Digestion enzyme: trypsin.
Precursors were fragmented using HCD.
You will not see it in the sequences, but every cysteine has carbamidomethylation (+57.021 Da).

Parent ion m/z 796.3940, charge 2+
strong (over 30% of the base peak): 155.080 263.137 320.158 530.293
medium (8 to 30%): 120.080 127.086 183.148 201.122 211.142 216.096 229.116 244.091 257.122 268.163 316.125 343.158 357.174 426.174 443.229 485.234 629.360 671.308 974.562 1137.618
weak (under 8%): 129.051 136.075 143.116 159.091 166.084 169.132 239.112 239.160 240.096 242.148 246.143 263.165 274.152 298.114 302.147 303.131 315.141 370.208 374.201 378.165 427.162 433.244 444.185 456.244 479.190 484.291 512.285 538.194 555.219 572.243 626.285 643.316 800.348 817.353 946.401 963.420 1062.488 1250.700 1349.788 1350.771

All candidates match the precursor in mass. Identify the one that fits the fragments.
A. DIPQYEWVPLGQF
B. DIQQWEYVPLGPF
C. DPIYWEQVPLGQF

B - DIQQWEYVPLGPF. b and y ions matched in the spectrum: 2 for A, 13 for B and 1 for C.

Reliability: almost certain, 99%
Ion assignments:
166.084: y1
263.137: y2
320.158: y3
433.244: y4
530.293: y5
629.360: y6
229.116: b2
357.174: b3
485.234: b4
671.308: b5
800.348: b6
963.420: b7
1062.488: b8
302.147: y3-H2O
946.401: b7-NH3
201.122: a2
643.316: a5
127.086: internal-GP-CO
155.080: internal-GP
183.148: internal-PL-CO
211.142: internal-PL
242.148: internal-IQ
257.122: internal-QQ
268.163: internal-PLG
298.114: internal-WE-H2O
315.141: internal-QW
316.125: internal-WE
370.208: internal-IQQ
426.174: internal-QWE-H2O
444.185: internal-QWE
479.190: internal-WEY
572.243: internal-QQWE
120.080: imm F
136.075: imm Y
159.091: imm W